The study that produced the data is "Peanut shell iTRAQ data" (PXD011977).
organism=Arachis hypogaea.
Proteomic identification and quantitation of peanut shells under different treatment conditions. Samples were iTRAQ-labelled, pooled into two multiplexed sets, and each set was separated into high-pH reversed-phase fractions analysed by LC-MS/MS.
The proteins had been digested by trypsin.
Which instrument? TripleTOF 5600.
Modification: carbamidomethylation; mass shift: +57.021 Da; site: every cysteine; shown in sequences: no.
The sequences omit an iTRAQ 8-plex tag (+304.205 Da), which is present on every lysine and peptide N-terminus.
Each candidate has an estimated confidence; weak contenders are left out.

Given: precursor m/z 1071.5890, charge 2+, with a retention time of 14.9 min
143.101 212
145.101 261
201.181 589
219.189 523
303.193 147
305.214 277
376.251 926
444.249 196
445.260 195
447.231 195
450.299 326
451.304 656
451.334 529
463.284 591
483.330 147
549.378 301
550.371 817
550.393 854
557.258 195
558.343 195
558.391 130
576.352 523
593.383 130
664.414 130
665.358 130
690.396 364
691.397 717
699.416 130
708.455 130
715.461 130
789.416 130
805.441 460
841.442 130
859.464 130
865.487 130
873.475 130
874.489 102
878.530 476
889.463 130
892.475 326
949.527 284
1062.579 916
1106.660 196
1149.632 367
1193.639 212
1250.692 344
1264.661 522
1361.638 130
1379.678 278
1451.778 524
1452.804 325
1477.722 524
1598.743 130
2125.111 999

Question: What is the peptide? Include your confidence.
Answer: ASIDNSGSIDNVDVK
P(correct): 99%

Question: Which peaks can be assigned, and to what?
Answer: b1 376.251, parent-18^2 1062.579, y2 550.393, b4 691.397, b2 463.284, y11 1451.778, b10 1264.661, y5 878.530, b5 805.441, b9 1149.632, y9 1250.692, b6 892.475, tag ion 305.214, y7 1106.660, b11-17 1361.638

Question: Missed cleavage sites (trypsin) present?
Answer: Missed sites: 0.

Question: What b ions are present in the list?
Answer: b1, b2, b4, b5, b6, b9 and b10.

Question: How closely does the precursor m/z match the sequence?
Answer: Computed m/z 1071.5786, giving +9.8 ppm error.

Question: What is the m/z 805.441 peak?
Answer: m/z 805.441 is assigned as b5, that is, the first 5 residues (ASIDN), charge 1+.